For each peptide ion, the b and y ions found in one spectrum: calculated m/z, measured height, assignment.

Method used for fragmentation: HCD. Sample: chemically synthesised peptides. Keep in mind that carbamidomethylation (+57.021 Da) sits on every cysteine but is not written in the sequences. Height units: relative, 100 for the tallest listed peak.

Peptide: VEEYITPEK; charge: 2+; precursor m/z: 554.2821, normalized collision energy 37
147.113 ... 10.5 [y1] | 229.118 ... 36.2 [b2] | 276.155 ... 9.3 [y2]
294.174 ... 0.6 [y5^2] | 358.161 ... 7.5 [b3] | 373.208 ... 100.0 [y3]
375.705 ... 0.3 [y6^2] | 474.256 ... 34.1 [y4] | 521.224 ... 0.7 [b4]
587.340 ... 7.0 [y5] | 735.356 ... 0.1 [b6] | 750.403 ... 8.4 [y6]
879.446 ... 10.1 [y7] | 1008.488 ... 4.5 [y8]

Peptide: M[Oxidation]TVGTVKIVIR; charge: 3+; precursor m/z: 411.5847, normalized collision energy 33
175.119 ... 93.9 [y1] | 249.090 ... 6.8 [b2] | 250.681 ... 3.9 [y4^2]
288.203 ... 25.0 [y2] | 314.729 ... 15.5 [y5^2] | 364.263 ... 8.5 [y6^2]
387.271 ... 71.6 [y3] | 414.787 ... 14.3 [y7^2] | 443.298 ... 79.7 [y8^2]
492.832 ... 53.5 [y9^2] | 500.355 ... 100.0 [y4] | 543.356 ... 9.5 [y10^2]
628.450 ... 58.9 [y5] | 727.519 ... 17.8 [y6] | 828.567 ... 5.6 [y7]
885.588 ... 22.5 [y8]

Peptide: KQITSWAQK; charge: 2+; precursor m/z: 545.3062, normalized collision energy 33
147.113 ... 45.7 [y1] | 257.161 ... 53.0 [b2] | 275.171 ... 33.4 [y2]
346.208 ... 50.1 [y3] | 360.687 ... 2.2 [y6^2] | 370.245 ... 23.8 [b3]
372.706 ... 3.1 [b6^2] | 408.224 ... 2.8 [b7^2] | 471.293 ... 6.9 [b4]
472.253 ... 19.0 [b8^2] | 481.259 ... 1.3 [y8^2] | 532.288 ... 27.0 [y4]
558.325 ... 8.8 [b5] | 619.320 ... 33.9 [y5] | 720.367 ... 70.4 [y6]
744.404 ... 13.7 [b6] | 815.441 ... 22.3 [b7] | 833.452 ... 100.0 [y7]
943.500 ... 14.8 [b8] | 961.510 ... 46.2 [y8]

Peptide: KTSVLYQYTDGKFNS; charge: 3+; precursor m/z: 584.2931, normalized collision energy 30
106.050 ... 21.3 [y1] | 220.093 ... 5.1 [y2] | 230.150 ... 5.2 [b2]
265.171 ... 2.0 [b5^2] | 317.182 ... 2.6 [b3] | 346.703 ... 9.4 [b6^2]
367.161 ... 7.3 [y3] | 384.680 ... 6.9 [y7^2] | 410.732 ... 10.9 [b7^2]
416.250 ... 19.4 [b4] | 466.211 ... 6.0 [y8^2] | 492.263 ... 2.3 [b8^2]
495.256 ... 5.3 [y4] | 529.334 ... 100.0 [b5] | 542.787 ... 4.2 [b9^2]
552.278 ... 35.5 [y5] | 667.305 ... 53.1 [y6] | 668.314 ... 11.1 [y11^2]
692.398 ... 56.4 [b6] | 766.393 ... 1.6 [b13^2] | 768.352 ... 58.5 [y7]
820.456 ... 51.8 [b7] | 931.416 ... 35.9 [y8] | 983.520 ... 9.0 [b8]

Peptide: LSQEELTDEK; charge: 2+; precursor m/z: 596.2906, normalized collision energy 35
147.113 ... 39.9 [y1] | 201.123 ... 55.1 [b2] | 276.155 ... 75.3 [y2]
329.182 ... 7.0 [b3] | 391.182 ... 49.5 [y3] | 458.225 ... 11.0 [b4]
492.230 ... 100.0 [y4] | 496.233 ... 8.9 [y8^2] | 605.314 ... 70.9 [y5]
734.357 ... 62.0 [y6] | 863.399 ... 98.3 [y7] | 991.458 ... 34.5 [y8]
1078.490 ... 74.7 [y9]

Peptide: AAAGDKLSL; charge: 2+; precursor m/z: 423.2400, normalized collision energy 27
132.102 ... 13.5 [y1] | 143.081 ... 88.4 [b2] | 214.119 ... 10.1 [b3]
219.134 ... 11.6 [y2] | 271.140 ... 1.4 [b4] | 316.684 ... 0.4 [y6^2]
332.218 ... 0.7 [y3] | 352.203 ... 13.7 [y7^2] | 357.693 ... 0.7 [b8^2]
386.167 ... 1.3 [b5] | 387.721 ... 6.4 [y8^2] | 460.313 ... 5.2 [y4]
514.262 ... 2.0 [b6] | 575.340 ... 10.7 [y5] | 627.346 ... 8.3 [b7]
632.361 ... 56.4 [y6] | 703.398 ... 100.0 [y7] | 714.378 ... 9.4 [b8]
774.436 ... 10.6 [y8]

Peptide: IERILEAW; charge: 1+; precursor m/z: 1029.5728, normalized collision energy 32
243.134 ... 28.7 [b2] | 276.134 ... 6.1 [y2] | 399.235 ... 55.5 [b3]
512.319 ... 13.7 [b4] | 754.446 ... 100.0 [b6] | 787.446 ... 61.2 [y6]
825.483 ... 38.0 [b7] | 916.489 ... 7.3 [y7]